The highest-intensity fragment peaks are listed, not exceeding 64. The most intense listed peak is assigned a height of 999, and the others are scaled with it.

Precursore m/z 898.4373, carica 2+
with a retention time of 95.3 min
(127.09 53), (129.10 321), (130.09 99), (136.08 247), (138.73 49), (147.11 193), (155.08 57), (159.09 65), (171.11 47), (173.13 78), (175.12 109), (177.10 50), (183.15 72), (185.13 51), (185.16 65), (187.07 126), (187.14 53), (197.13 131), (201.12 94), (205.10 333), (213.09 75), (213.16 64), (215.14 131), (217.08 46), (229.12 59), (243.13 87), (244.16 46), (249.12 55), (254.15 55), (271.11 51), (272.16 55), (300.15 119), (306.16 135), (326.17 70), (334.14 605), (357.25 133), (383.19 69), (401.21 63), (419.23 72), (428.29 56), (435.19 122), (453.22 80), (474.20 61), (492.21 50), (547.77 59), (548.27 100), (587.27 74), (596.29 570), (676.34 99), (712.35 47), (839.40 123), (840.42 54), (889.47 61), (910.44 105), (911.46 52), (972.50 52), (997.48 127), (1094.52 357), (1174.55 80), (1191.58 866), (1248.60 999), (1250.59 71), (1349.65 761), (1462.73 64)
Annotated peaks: 175.12 y1 +R | 306.16 y2 +M | 676.34 y5 +QIE | 839.40 y6 +Y | 910.44 y7 +A | 997.48 y8 +S | 1094.52 y9 +P | 547.77 y9²⁺ | 1191.58 y10 +P | 596.29 y10²⁺ | 1349.65 y12 +TG | 1462.73 y13 +I | 205.10 b2 +FG | 334.14 b3 +E | 548.27 b5 +IT | 1174.55 y10-NH3 | 587.27 b6-H2O | 177.10 a2 | 127.09 int. GP-CO | 155.08 int. GP | 187.07 int. GE | 187.14 int. IT-CO | 197.13 int. IT-H2O | 215.14 int. IT | 243.13 int. EI | 254.15 int. ITG-H2O | 272.16 int. ITG | 300.15 int. GEI | 136.08 imm. Y
Peptide: FGEITGPPSAYQIEMR [99%]
Elemental formula: C80H122N20O25S | Calculated monoisotopic mass: 1794.8611 Da | Error: -0.6 ppm | Intensity explained: 61% | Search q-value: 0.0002 | Neutral mass: 1794.860 Da | Order taken from the database: F1-G2, Q12-E14

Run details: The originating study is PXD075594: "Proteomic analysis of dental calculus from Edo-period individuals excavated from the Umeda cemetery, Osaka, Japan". Calculus (<10 mg) decalcified with EDTA (Tryps-IN protocol); EDTA supernatant and washed pellet fractions digested with trypsin and Lys-C, C18 StageTip cleanup; LC-MS/MS on Orbitrap Q Exactive Plus. Sample details: organism: Homo sapiens; material: dental calculus (archaeological). Peptides were produced with trypsin as the protease. Instrument: Q Exactive Plus, HCD.